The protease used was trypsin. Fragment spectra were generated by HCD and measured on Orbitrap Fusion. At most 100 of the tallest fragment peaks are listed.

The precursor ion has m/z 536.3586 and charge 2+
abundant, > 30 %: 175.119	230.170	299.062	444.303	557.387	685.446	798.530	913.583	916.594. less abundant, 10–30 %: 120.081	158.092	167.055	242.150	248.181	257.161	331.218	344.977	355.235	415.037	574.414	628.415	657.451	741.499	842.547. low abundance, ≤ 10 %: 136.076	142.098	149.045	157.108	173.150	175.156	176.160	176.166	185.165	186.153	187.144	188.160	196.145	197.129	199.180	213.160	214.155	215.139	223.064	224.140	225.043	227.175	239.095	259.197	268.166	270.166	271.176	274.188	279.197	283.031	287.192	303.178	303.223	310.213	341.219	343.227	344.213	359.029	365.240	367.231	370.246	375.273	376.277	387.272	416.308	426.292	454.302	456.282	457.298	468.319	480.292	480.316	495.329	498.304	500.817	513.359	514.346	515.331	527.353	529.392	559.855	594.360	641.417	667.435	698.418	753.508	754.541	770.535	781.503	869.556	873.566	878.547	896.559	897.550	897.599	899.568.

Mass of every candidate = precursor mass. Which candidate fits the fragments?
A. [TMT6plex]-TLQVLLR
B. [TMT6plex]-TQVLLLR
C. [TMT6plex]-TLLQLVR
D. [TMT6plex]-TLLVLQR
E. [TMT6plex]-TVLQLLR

Selected: C, [TMT6plex]-TLLQLVR. Matched b and y fragment ions: 6 for A, 4 for B, 12 for C, 9 for D and 4 for E.

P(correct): 99%
Fragment assignments: y1-H2O (157.108); y1-NH3 (158.092); y1 (175.119); int. LV-CO (185.165); int. LL-CO (199.180); int. LV (213.160); int. LQ-CO (214.155); int. LL (227.175); cleaved tag (230.170); int. LQ (242.150); y2-NH3 (257.161); y2 (274.188); a1 (303.223); b1 (331.218); int. QLV (341.219); int. LLQ (355.235); y3-NH3 (370.246); y3 (387.272); a2 (416.308); b2-H2O (426.292); b2 (444.303); int. LQLV (454.302); int. LLQL (468.319); y4-NH3 (498.304); y4 (515.331); parent-H2O^2 (527.353); a3 (529.392); b3 (557.387); y5 (628.415); a4 (657.451); b4-H2O (667.435); b4 (685.446); y6 (741.499); a5 (770.535); b5-NH3 (781.503); b5 (798.530); b6 (897.599)